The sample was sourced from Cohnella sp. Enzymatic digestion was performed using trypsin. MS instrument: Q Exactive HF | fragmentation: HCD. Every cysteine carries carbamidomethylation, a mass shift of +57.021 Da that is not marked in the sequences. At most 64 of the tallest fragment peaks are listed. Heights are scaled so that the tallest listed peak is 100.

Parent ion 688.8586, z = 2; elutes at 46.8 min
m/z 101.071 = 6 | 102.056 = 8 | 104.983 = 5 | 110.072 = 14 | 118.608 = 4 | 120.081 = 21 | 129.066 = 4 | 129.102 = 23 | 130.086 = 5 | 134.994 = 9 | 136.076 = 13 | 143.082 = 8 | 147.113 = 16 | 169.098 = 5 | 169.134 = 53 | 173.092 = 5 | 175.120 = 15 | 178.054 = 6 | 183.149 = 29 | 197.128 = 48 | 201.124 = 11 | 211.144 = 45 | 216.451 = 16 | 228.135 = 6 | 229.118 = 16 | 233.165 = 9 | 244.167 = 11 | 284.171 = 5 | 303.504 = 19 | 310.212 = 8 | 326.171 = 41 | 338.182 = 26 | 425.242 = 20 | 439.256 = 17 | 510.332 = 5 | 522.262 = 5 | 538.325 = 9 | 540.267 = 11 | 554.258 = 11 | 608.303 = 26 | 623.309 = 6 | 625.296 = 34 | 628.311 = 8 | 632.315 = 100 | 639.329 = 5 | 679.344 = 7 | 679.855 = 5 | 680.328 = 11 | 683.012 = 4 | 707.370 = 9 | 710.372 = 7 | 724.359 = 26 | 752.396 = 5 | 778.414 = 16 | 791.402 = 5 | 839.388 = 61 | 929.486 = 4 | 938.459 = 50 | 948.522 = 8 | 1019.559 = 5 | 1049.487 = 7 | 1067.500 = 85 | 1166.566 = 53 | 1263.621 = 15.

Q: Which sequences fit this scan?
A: IPVEVDVASEYR
Match confidence: very strong, 99%

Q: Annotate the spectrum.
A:
102.056: imm. E
136.076: imm. Y
169.134: internal-PV-CO
175.120: y1
183.149: a2
197.128: internal-PV
201.124: internal-VE-CO
211.144: b2
229.118: internal-VE
310.212: b3
326.171: internal-PVE
338.182: y2
425.242: internal-PVEV
439.256: b4
510.332: a5
538.325: b5
540.267: internal-PVEVD
554.258: y4
623.309: y11-H2O^2
625.296: y5
632.315: y11^2
679.855: precursor-H2O^2
724.359: y6
839.388: y7
938.459: y8
1049.487: y9-H2O
1067.500: y9
1166.566: y10
1263.621: y11